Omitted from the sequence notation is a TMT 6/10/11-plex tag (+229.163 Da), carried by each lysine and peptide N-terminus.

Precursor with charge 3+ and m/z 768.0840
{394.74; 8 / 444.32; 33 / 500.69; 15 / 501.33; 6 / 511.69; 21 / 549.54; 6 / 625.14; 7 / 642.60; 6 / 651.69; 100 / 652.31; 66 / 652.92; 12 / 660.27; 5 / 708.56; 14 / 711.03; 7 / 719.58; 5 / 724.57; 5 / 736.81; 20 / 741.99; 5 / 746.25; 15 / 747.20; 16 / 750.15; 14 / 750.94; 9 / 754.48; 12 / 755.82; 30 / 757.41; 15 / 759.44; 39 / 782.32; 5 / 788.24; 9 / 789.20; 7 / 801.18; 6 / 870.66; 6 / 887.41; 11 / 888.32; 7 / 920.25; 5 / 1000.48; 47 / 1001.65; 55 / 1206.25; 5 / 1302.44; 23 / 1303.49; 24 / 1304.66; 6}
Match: APQVYVLPPPEEEM(ox)TK - strong, 90%
Modified residues: oxidation on M14
Formula: C99[13C]8H170N20[15N]2O31S
Theoretical neutral mass: 2301.2332 Da
Error: -1.3 ppm
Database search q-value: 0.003
Precursor neutral mass: 2301.230 Da
Peaks accounted for: b5++ = 394.74, b6++ = 444.32, b7++ = 500.69, b8++ = 549.54, b4 = 625.14, y9-H2O++ = 642.60, y9++ = 651.69, y10++ = 708.56, b11++ = 711.03, b5 = 788.24, b6 = 887.41, b6 isotope = 888.32, b7 = 1000.48, y15++ = 1001.65, y9 = 1302.44

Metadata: The material is from Homo sapiens. The proteins had been digested by trypsin. MS2 spectra: CID, acquired on Orbitrap Fusion Lumos. Low-resolution MS/MS; allow 0.5 m/z on fragment masses.